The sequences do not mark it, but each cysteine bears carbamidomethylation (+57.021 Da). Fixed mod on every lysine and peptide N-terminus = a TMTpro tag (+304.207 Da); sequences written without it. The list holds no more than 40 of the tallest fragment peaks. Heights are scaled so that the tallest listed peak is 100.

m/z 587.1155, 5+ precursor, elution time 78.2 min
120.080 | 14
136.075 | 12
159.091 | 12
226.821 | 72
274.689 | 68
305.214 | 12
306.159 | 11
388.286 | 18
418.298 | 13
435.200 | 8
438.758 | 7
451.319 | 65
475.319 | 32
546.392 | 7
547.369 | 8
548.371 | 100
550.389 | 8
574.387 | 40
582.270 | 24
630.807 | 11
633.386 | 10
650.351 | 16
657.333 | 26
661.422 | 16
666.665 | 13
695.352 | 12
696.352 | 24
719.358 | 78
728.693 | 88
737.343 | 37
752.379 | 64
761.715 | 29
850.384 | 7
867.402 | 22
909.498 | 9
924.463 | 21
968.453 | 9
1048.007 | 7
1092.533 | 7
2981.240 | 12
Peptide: FEDLDDRYDLRPSAWVTPK (90%)
Mods: only the fixed ones
Formula: C121[13C]14H205N29[15N]4O39
Calculated monoisotopic mass: 2930.5424 Da
Precursor error: -0.4 ppm
Matched intensity: 49%
Bonds covered: 8 of 18
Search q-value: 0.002
Order not shown by the fragments: F1-D3, L4-D5, D6-D9, L10-A14
Matched peaks:
* 451.319 = y1
* 548.371 = y2
* 274.689 = y2²⁺
* 696.352 = b3
* 924.463 = b5
* 737.343 = b9²⁺
* 666.665 = b14³⁺
* 1092.533 = b15²⁺
* 728.693 = b15³⁺
* 761.715 = b16³⁺
* 435.200 = internal DRY
* 120.080 = Imm-F
* 136.075 = Imm-Y
* 159.091 = Imm-W
* 305.214 = tag ion

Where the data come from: Digest: trypsin. The instrument was Orbitrap Fusion Lumos.